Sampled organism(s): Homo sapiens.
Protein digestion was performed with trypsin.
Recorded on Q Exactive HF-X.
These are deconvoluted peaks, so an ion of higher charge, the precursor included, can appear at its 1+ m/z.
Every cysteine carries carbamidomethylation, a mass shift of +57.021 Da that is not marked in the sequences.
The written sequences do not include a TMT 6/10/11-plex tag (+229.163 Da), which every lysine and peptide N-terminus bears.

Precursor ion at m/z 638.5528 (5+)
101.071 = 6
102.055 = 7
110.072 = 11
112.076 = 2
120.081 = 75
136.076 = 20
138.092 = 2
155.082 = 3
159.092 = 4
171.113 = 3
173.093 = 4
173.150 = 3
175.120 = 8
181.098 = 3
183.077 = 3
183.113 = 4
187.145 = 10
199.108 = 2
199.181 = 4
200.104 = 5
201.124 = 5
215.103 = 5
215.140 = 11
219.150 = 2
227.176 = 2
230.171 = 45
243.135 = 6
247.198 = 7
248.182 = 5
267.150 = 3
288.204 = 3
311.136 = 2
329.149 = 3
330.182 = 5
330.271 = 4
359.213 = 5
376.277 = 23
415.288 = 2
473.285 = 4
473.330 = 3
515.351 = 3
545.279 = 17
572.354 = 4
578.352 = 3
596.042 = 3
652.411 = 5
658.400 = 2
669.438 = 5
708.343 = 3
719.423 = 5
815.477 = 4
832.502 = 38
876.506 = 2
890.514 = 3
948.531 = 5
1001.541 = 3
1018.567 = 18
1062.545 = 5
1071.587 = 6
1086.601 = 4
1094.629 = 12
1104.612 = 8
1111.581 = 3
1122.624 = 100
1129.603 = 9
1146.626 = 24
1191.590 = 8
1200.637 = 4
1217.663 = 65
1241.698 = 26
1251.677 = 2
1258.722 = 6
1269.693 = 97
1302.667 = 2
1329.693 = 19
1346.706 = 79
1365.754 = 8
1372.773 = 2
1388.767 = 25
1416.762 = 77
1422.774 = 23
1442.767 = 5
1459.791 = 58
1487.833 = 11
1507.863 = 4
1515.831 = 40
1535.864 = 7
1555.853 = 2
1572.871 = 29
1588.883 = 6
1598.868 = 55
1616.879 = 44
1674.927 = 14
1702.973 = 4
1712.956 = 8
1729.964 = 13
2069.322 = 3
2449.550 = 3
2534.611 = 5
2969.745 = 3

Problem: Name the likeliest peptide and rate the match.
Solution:
1) EGEYGKFFVTLLEAQADYHRK (confidence 99%)

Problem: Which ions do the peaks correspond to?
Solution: 376.277 is y1+; 669.438 is y3+; 832.502 is y4+; 1018.567 is y6+; 1146.626 is y7+; 1217.663 is y8+; 1346.706 is y9+; 1459.791 is y10+; 1572.871 is y11+; 359.213 is b1+; 545.279 is b3+; 708.343 is b4+; 1122.624 is b6+; 1269.693 is b7+; 1416.762 is b8+; 1515.831 is b9+; 1616.879 is b10+; 1729.964 is b11+; 515.351 is y2-NH3+; 652.411 is y3-NH3+; 815.477 is y4-NH3+; 1001.541 is y6-NH3+; 1129.603 is y7-NH3+; 1200.637 is y8-NH3+; 1442.767 is y10-NH3+; 1555.853 is y11-NH3+; 1104.612 is b6-H2O+; 1251.677 is b7-H2O+; 1598.868 is b10-H2O+; 1094.629 is a6+; 1241.698 is a7+; 1388.767 is a8+; 1487.833 is a9+; 1588.883 is a10+; 183.113 is internal VT-H2O; 187.145 is internal TL-CO; 199.181 is internal LL-CO; 200.104 is internal AQ; 201.124 is internal VT; 215.140 is internal TL; 227.176 is internal LL; 243.135 is internal LE; 311.136 is internal EAQ-H2O; 329.149 is internal EAQ; 415.288 is internal GK; 578.352 is internal YGK; 101.071 is imm. Q; 102.055 is imm. E; 110.072 is imm. H; 120.081 is imm. F; 136.076 is imm. Y; 230.171 is whole tag